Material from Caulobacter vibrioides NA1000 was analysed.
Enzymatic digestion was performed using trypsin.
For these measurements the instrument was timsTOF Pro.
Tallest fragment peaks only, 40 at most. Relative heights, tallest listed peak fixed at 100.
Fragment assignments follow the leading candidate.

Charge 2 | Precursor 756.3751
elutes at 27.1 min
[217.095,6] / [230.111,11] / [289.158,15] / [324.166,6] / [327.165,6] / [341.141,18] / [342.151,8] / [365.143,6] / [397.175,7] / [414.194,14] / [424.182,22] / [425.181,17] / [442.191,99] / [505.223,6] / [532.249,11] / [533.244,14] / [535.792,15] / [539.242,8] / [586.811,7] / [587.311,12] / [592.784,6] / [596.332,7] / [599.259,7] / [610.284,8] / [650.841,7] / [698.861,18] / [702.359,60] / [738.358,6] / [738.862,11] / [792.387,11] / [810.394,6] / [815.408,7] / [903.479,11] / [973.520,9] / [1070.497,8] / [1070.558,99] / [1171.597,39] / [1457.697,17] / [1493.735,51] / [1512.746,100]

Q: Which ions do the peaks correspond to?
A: internal-QT (230.111), y2 (289.158), internal-PQT (327.165), b3 (341.141), b4-H2O (424.182), b4 (442.191), y5 (532.249), y11++ (535.792), b5 (539.242), b6 (610.284), y14++ (698.861), y7 (702.359), b8-H2O (792.387), b8 (810.394), y10 (973.520), y11 (1070.558), y12 (1171.597)

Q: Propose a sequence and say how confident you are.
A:
1. DPQTPASLGLGADNR - very strong